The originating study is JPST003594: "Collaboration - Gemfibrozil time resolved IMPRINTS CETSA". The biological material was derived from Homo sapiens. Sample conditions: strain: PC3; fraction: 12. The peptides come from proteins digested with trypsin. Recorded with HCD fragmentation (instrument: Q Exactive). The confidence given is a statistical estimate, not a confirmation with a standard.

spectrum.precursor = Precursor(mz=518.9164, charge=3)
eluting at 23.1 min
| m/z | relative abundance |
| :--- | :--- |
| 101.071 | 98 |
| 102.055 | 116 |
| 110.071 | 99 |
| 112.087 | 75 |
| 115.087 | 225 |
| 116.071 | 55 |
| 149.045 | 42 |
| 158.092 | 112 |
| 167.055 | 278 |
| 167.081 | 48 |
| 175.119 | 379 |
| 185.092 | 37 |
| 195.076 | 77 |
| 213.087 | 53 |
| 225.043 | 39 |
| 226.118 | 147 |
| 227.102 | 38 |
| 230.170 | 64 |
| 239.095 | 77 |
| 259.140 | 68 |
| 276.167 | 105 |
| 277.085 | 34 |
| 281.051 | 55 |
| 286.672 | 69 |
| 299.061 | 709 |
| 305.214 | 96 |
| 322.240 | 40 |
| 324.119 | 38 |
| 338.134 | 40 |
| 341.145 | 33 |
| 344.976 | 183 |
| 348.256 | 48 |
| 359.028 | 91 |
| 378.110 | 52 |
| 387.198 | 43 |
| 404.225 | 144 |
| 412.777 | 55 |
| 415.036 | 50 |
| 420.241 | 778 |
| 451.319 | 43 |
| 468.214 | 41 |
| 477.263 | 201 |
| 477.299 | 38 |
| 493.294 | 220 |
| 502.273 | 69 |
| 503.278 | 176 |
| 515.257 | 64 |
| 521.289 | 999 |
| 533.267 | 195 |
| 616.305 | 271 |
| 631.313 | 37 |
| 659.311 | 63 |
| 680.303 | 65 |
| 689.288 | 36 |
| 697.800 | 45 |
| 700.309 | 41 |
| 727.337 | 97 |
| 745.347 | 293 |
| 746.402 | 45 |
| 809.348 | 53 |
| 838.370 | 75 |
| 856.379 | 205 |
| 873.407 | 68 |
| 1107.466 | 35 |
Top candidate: (+304.21)-DTPQEM(+15.99)EQTR (very strong)
Modified residues: a TMTpro tag on the N-terminus and oxidation on M6
Theoretical neutral mass: 1553.7316 Da
Cleavages seen: 8 of 9
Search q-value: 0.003
Protein match: Cullin-2 (CUL2, Q13617)
Observed mass: 1553.727 Da
Fragment ions:
| m/z | ion |
|---|---|
| 175.119 | y1 |
| 276.167 | y2 |
| 404.225 | y3 |
| 533.267 | y4 |
| 680.303 | y5 |
| 809.348 | y6 |
| 420.241 | b1 |
| 521.289 | b2 |
| 746.402 | b4 |
| 158.092 | y1-17 |
| 259.140 | y2-17 |
| 387.198 | y3-17 |
| 515.257 | y4-18 |
| 616.305 | y5-64 |
| 745.347 | y6-64 |
| 873.407 | y7-64 |
| 503.278 | b2-18 |
| 493.294 | a2 |
| 226.118 | internal PQ |
| 277.085 | internal EM(+15.99) |
| 101.071 | Imm-Q |
| 102.055 | Imm-E |
| 112.087 | Imm-R-17 |
| 305.214 | intact tag |